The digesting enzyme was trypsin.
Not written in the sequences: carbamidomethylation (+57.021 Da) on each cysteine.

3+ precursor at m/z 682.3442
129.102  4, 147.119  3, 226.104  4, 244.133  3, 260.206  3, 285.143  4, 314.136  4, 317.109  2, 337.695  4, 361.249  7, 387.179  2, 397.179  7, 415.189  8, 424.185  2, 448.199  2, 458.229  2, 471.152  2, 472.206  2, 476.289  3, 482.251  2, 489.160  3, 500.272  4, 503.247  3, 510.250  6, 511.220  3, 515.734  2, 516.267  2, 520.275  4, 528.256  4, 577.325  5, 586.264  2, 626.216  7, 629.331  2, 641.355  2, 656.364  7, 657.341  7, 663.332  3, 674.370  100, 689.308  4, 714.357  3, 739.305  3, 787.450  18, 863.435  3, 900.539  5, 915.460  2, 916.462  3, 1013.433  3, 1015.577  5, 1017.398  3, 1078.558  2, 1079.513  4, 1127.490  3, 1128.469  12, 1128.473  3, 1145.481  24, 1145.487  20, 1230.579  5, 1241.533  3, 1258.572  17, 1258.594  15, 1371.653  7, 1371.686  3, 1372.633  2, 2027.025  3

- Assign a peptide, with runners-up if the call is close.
  KDYLHGDNSDIIPTDTIK (99%)

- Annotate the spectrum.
  m/z 129.102: y1-H2O
m/z 244.133: b2
m/z 314.136: internal PTD
m/z 317.109: internal DNS
m/z 337.695: y6 2+
m/z 361.249: y3
m/z 415.189: b7 2+
m/z 503.247: b4-NH3
m/z 515.734: b9 2+
m/z 520.275: b4
m/z 577.325: y5
m/z 656.364: y6-H2O
m/z 657.341: b5
m/z 674.370: y6
m/z 714.357: b6
m/z 787.450: y7
m/z 900.539: y8
m/z 1013.433: b9-NH3
m/z 1015.577: y9
m/z 1127.490: b10-H2O
m/z 1128.469: b10-NH3
m/z 1145.487: b10
m/z 1230.579: a11
m/z 1241.533: b11-NH3
m/z 1258.572: b11
m/z 1371.653: b12

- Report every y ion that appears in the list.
  y3, y5, y6, y7, y8 and y9.

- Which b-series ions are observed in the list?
  b2, b4, b5, b6, b7, b9, b10, b11 and b12.

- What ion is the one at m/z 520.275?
  m/z 520.275, ion b4, the first 4 residues (KDYL), charge 1+.